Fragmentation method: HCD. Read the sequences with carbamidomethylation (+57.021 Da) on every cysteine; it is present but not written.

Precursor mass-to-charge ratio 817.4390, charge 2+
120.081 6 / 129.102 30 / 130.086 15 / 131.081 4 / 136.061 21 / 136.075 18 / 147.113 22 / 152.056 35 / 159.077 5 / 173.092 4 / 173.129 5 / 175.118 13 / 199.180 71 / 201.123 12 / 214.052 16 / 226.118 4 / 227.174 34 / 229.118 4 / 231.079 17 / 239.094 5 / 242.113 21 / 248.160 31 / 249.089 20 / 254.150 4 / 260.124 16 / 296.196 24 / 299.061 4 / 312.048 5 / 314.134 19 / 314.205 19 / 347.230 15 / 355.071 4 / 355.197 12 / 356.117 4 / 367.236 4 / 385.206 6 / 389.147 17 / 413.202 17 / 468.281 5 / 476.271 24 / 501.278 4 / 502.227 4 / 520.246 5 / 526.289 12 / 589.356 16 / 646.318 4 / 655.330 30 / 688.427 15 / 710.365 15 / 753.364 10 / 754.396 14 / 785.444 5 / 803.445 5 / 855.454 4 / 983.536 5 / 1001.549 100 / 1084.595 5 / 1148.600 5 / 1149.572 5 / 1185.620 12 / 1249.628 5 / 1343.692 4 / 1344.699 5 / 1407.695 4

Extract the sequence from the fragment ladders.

The precursor is at m/z 817.4390, its charge is 2+, and its neutral mass is 1632.863 Da.

The y series is read from the C-terminus and starts from water plus a proton (19.018):
y1 147.113: +128.095 = K
y2 248.160: +101.047 = T
y3 347.230: +99.070 = V
y4 476.271: +129.041 = E
y5 589.356: +113.085 = L/I
y6 688.427: +99.071 = V
y7 803.445: +115.018 = D
y9 1001.549: +198.104 = a gap that may be P + T (this step gives no order)
y10 1148.600: +147.051 = M(+15.99)
y11 1249.628: +101.028 = T
y13 1407.695: +158.067 = a gap that may be A + S, or G + T (this step gives no order)
The whole peptide (MH+) lies 226.18 above the last y ion, matching perhaps L/I + L/I

In the b series, reading runs from the N-terminus and begins at a proton (1.007):
b2 227.174: +226.167 = perhaps L/I + L/I
b3 314.205: +87.031 = S

Joining the ladders at b 314.205 and y 1249.628: 71.05 = A

Together the steps give [gap 226.167]SATM(ox)[gap 198.104]DVLEVTK, with each open stretch written as its mass. Leu and Ile weigh the same, so both are written L.

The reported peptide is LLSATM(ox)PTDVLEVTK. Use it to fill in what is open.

226.167: LL, 226.168 by calculation
198.104: PT, 198.100 by calculation
Its calculated mass is 1632.864 Da, and the precursor gives 1632.863.

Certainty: 0.99
Identified fragments:
| m/z | ion |
|---|---|
| 1001.549 | y9 |
| 199.180 | a2 |
| 227.174 | b2 |
| 248.160 | y2 |
| 655.330 | internal PTDVLE |
| 129.102 | y1-H2O |
| 476.271 | y4 |
| 296.196 | b3-H2O |
| 147.113 | y1 |
| 242.113 | internal SAT-H2O |
| 249.089 | internal TM(ox) |
| 314.134 | internal PTD |
| 314.205 | b3 |
| 413.202 | internal PTDV |
| 231.079 | internal TM(ox)-H2O |
| 260.124 | internal SAT |
| 589.356 | y5 |
| 347.230 | y3 |
| 130.086 | y1-NH3 |
| 688.427 | y6 |
| 526.289 | internal PTDVL |
| 201.123 | internal LS |
| 1249.628 | y11 |
| 468.281 | b5-H2O |
| 785.444 | y7-H2O |
| 159.077 | internal SA |
| 1148.600 | y10 |
| 983.536 | y9-H2O |
| 803.445 | y7 |
| 173.129 | internal LS-CO |
| 173.092 | internal AT |
| 501.278 | y9^2 |
| 1407.695 | y13 |
| 229.118 | internal EV |
| 131.081 | internal SA-CO |
| 367.236 | b4-H2O |